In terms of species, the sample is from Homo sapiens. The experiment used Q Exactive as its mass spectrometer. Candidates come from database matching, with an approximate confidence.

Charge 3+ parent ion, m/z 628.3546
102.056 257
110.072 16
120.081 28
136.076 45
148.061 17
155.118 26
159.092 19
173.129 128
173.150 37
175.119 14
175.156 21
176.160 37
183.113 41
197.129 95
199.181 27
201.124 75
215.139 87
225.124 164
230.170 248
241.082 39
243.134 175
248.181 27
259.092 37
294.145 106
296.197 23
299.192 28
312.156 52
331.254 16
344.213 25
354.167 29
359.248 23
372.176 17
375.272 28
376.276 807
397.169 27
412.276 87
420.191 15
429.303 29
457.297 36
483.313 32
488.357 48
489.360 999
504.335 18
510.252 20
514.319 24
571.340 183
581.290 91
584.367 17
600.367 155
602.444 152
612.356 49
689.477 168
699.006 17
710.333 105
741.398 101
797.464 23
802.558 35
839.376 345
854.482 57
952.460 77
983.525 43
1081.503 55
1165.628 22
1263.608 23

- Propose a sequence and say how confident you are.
  1. [+229.1629]-S[+79.9663]IAEELELSILK[+229.1629]	confident

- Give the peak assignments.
  102.06 [E immonium]; 173.13 [int(LS-CO)]; 183.11 [int(LS-H2O)]; 201.12 [int(LS)]; 215.14 [int(EL-CO)]; 225.12 [int(EL-H2O)]; 230.17 [cleaved tag]; 241.08 [int(EE-H2O)]; 243.13 [int(EL)]; 259.09 [int(EE)]; 354.17 [int(EEL-H2O)]; 359.25 [y1-NH3]; 372.18 [int(EEL)]; 376.28 [y1]; 397.17 [b1]; 412.28 [b2-H3PO4]; 457.30 [y6-H2O(2+)]; 483.31 [b3-H3PO4]; 489.36 [y2]; 510.25 [b2]; 581.29 [b3]; 602.44 [y3]; 612.36 [b4-H3PO4]; 689.48 [y4]; 710.33 [b4]; 741.40 [b5-H3PO4]; 802.56 [y5]; 839.38 [b5]; 854.48 [b6-H3PO4]; 952.46 [b6]; 983.53 [b7-H3PO4]; 1081.50 [b7]; 1263.61 [b9-H2O]

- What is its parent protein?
  Alpha-catulin (CTNNAL1, Q9UBT7), residues 374 to 385.